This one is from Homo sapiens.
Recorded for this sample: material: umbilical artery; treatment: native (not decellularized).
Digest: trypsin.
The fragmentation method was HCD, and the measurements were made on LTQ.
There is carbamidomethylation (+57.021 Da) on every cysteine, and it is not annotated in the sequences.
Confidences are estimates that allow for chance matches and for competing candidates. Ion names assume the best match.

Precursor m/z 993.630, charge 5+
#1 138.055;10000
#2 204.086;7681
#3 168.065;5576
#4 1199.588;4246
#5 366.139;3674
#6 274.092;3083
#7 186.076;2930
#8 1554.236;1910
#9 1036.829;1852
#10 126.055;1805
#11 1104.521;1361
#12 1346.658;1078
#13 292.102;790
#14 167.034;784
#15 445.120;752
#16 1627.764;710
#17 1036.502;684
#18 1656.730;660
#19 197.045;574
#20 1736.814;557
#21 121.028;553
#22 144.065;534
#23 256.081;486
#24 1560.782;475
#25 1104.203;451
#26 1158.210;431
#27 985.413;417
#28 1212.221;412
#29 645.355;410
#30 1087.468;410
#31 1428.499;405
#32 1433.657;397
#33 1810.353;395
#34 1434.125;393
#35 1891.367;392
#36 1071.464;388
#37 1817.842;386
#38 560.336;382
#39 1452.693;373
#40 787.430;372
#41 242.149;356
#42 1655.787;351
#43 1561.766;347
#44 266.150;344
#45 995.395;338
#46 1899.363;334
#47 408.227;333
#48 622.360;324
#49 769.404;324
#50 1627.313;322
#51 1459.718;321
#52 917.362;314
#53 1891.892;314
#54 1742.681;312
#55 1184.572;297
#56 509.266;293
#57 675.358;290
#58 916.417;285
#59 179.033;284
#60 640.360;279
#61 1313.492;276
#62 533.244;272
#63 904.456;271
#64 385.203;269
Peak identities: 533.244 = y_4, 917.362 = y_7 +SHC, 1087.468 = y_9 +GI, 1736.814 = y_15, 242.149 = b_2 +IQ, 769.404 = b_7, 1036.502 = b_9-NH3, 138.055 = ox HexNAc fragment, 144.065 = ox HexNAc fragment, 168.065 = ox HexNAc-2H2O, 186.076 = ox HexNAc-H2O, 204.086 = ox HexNAc, 274.092 = ox NeuAc-H2O, 292.102 = ox NeuAc, 366.139 = ox HexHexNAc, 1212.221 = Y4 3+, 1452.693 = Y0 2+, 1554.236 = Y1 2+
Proposed peptide: IQGEEIVFHDLNLTAHGISHCPTCR with an N-glycan of about 2060 Da, composition not settled
Confidence: strong
Measured neutral mass: 4963.114 Da